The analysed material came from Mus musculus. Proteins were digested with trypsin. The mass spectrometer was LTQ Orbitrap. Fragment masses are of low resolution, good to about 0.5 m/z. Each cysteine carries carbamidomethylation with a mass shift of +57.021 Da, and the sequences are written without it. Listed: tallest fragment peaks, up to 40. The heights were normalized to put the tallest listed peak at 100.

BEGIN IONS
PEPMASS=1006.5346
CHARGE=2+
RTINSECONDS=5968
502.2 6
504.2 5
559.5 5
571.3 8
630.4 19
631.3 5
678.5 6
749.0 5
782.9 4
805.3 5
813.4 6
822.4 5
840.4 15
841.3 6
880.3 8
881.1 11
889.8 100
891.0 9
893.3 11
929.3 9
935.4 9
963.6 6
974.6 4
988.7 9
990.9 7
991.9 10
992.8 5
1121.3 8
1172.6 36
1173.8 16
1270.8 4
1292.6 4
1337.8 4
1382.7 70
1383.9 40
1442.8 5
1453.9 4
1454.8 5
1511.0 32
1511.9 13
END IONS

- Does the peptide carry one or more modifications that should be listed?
  Yes. Modification list: a heavy SILAC label on R18.

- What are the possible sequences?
  AYPAVGAPIPFDEILYNR[+6.0201] 0.99

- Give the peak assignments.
  502.2: b5; 571.3: y4; 630.4: b7; 631.3: b7 isotope; 805.3: y14++; 813.4: y6; 822.4: b9-H2O; 840.4: b9; 841.3: b9 isotope; 889.8: y16++; 1172.6: y9; 1382.7: y11; 1383.9: y11 isotope; 1453.9: y12; 1454.8: y12 isotope; 1511.0: y13; 1511.9: y13 isotope

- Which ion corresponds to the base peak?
  The peak at m/z 889.8 is y16++: the last 16 residues (PAVGAPIPFDEILYNR), charge 2+.